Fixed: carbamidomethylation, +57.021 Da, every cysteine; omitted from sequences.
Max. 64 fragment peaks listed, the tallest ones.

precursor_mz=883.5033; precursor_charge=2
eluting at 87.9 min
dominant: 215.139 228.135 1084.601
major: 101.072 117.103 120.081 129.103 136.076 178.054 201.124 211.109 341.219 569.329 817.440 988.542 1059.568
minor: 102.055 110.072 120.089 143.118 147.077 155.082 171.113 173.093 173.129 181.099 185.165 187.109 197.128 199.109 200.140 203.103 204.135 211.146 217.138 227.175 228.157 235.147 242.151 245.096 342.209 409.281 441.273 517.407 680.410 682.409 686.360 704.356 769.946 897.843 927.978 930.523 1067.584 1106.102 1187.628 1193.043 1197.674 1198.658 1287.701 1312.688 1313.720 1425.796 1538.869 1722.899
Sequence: VQLLDLPGIIEGAKDGK (99%)
Theoretical neutral mass: 1764.9985 Da; Precursor error: -3.7 ppm; Intensity explained: 54%; Bond coverage: 9 of 16; Order taken from the database: V1-Q2, P7-G8, E11-D15, G16-K17
Peak identities: y2 204.135, y7 704.356, y8 817.440, y9 930.523, y11 1084.601, y12 1197.674, y13 1312.688, y14 1425.796, y15 1538.869, y15^2+ 769.946, b2 228.135, b3 341.219, b5 569.329, b6 682.409, y1-H2O 129.103, y2-NH3 187.109, y7-H2O 686.360, y11-NH3 1067.584, b2-NH3 211.109, a2 200.140, int. GI-CO 143.118, int. PG 155.082, int. GI 171.113, int. LP 211.146, int. LL 227.175, int. QL 242.151, imm Q 101.072, imm E 102.055

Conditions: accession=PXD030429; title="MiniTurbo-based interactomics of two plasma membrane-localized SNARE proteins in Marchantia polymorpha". The sample was taken from Marchantia polymorpha. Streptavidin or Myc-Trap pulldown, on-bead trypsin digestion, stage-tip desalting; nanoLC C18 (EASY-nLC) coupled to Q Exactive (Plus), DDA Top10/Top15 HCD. The enzyme used for digestion was trypsin. Measured on Q Exactive (HCD).